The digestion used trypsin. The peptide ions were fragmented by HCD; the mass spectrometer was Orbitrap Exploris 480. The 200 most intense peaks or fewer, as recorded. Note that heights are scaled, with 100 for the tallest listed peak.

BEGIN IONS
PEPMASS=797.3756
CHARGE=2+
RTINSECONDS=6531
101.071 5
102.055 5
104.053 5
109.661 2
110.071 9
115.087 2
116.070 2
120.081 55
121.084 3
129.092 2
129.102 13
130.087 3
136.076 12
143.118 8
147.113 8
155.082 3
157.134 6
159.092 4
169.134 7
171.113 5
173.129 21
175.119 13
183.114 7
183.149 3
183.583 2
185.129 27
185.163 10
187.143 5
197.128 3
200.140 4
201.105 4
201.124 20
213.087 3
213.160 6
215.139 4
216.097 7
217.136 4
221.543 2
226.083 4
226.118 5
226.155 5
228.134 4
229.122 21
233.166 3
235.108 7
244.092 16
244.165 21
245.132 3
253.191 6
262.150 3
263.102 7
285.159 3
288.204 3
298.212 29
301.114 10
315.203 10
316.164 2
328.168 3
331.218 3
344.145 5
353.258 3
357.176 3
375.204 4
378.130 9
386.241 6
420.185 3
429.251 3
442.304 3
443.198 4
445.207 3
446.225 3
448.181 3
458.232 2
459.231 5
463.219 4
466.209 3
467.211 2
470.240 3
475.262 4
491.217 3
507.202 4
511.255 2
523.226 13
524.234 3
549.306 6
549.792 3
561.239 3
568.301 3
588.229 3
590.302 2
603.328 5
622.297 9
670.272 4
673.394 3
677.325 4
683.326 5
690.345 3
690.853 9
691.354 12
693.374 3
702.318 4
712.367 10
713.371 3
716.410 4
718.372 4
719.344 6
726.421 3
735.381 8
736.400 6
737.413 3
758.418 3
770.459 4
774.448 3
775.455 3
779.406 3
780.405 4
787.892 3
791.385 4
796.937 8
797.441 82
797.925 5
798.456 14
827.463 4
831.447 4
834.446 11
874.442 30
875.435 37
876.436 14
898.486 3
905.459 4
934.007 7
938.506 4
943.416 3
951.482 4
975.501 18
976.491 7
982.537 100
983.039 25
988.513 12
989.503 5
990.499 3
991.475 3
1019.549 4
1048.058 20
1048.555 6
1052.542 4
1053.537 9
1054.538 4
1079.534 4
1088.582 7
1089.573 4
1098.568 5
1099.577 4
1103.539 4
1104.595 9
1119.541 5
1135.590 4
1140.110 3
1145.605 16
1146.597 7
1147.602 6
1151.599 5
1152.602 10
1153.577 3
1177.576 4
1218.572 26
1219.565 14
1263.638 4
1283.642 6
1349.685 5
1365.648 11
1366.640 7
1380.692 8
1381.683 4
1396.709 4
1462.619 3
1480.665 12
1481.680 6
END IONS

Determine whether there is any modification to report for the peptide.
Yes, it is modified: deamidation on N4.

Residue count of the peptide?
Number of residues: 13.

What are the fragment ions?
147.113 y1, 244.165 y2, 315.203 y3, 386.241 y4, 549.306 y5, 712.367 y6, 875.435 y7, 988.513 y8, 1103.539 y9, 1218.572 y10, 1365.648 y11, 683.326 y11^2, 1480.665 y12, 229.122 b2, 491.217 b4, 129.102 y1-18, 130.087 y1-17, 226.155 y2-18, 588.229 b5-18, 201.124 a2, 463.219 a4, 344.145 int(N(+0.98)DI), 378.130 int(DFN(+0.98)), 561.239 int(YYYA), 120.081 imm. F, 136.076 imm. Y, 121.084 imm. F+i, 713.371 y6+i, 876.436 y7+i, 1219.565 y10+i, 1366.640 y11+i, 1481.680 y12+i

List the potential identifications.
1. IDFN(+0.98)DIYYYAAPK	0.99

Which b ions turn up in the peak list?
b2 and b4.

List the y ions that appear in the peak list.
y1, y2, y3, y4, y5, y6, y7, y8, y9, y10, y11 and y12.

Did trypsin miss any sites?
No.

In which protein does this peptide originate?
Iron-sulfur cluster formation subunit protein (sufB, Q1MG53, Rhizobium johnstonii), residues 81 to 93; number of other genes with the same peptide: 6.